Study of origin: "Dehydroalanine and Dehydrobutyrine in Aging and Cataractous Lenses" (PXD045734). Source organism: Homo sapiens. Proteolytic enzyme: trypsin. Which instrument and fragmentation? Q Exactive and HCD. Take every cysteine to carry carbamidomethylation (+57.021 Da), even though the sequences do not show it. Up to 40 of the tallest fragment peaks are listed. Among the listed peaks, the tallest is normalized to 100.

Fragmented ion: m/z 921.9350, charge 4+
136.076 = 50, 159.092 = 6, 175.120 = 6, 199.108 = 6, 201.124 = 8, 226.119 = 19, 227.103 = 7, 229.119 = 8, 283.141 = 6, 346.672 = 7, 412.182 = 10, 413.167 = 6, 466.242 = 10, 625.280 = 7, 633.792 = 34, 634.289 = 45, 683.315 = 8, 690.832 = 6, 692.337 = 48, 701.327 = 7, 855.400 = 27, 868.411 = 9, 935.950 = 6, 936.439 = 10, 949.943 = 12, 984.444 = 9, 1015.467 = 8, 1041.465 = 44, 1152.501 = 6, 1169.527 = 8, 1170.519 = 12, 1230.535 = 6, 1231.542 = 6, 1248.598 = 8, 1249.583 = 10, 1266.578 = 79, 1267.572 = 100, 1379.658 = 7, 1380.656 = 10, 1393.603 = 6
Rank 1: VEGGTWAVYERPN[Deamidated]FAGYMYILPQGEYPEYQR
Est. probability: 85%
Chemical formula: C171H238N40O50S; Theoretical neutral mass: 3683.7031 Da
Marked peaks: [(1267.572, "y10 isotope"), (1266.578, "y10"), (136.076, "imm Y"), (692.337, "y5"), (634.289, "y10++ isotope"), (1041.465, "y8"), (633.792, "y10++"), (855.400, "y6"), (226.119, "internal PQ"), (949.943, "b17++"), (466.242, "y3"), (412.182, "internal PQGE"), (1380.656, "y11 isotope"), (868.411, "b16++"), (984.444, "y7"), (683.315, "b7-H2O"), (201.124, "a2"), (1248.598, "b11"), (1015.467, "b18++"), (229.119, "b2"), (1169.527, "y9"), (701.327, "b7"), (1379.658, "y11"), (625.280, "y10-NH3++"), (227.103, "internal PE"), (346.672, "y5++"), (159.092, "imm W"), (199.108, "internal PE-CO"), (175.120, "y1"), (283.141, "internal PQG"), (1152.501, "y9-NH3")]